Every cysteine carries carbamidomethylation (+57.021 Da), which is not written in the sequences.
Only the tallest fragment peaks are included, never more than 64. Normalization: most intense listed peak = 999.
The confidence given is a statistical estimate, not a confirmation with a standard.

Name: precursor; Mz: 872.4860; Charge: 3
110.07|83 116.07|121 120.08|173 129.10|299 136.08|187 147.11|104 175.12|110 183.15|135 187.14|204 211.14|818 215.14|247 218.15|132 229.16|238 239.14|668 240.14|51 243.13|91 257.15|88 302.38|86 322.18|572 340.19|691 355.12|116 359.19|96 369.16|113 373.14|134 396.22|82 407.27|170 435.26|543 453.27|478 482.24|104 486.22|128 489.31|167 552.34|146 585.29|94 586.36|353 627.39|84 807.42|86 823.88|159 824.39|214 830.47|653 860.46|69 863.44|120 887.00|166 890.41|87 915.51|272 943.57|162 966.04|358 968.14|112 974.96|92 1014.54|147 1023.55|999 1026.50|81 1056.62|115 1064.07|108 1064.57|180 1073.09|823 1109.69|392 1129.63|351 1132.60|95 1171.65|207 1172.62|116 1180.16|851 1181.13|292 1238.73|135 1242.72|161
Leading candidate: [+42.0106]-TLTLVDTGIGMTKADLINNLGTIAK 50%; else [+42.0106]-TLTIVDTGIGMTKADLINNLGTIAK 50%
The sequence fits with Ile and with Leu.
Fragment matches under the best match: 1023.55 -> y(20)^2, 1180.16 -> y(23)^2, 1073.09 -> y(21)^2, 340.19 -> b(3)-H2O, 239.14 -> b(2)-H2O, 830.47 -> y(8), 453.27 -> b(4)-H2O, 966.04 -> y(19)^2, 1129.63 -> y(22)^2, 129.10 -> y(1)-H2O, 915.51 -> y(18)^2, 215.14 -> internal LT, 229.16 -> a(2), 1171.65 -> y(11), 187.14 -> internal LT-CO, 1064.57 -> y(21)-NH3^2, 489.31 -> y(5), 887.00 -> y(17)^2, 943.57 -> y(9), 1242.72 -> y(12), 1014.54 -> y(20)-H2O^2, 552.34 -> b(5)-H2O, 218.15 -> y(2), 116.07 -> a(1), 1056.62 -> y(10), 1064.07 -> b(20)^2, 147.11 -> y(1), 257.15 -> b(2)

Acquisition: Organism of origin: Homo sapiens. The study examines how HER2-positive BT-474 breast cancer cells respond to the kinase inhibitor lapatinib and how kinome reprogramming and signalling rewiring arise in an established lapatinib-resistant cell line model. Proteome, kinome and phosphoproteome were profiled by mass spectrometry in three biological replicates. Sample details: material: cultured breast cancer cells. Proteins were digested with trypsin. Fragmented using HCD.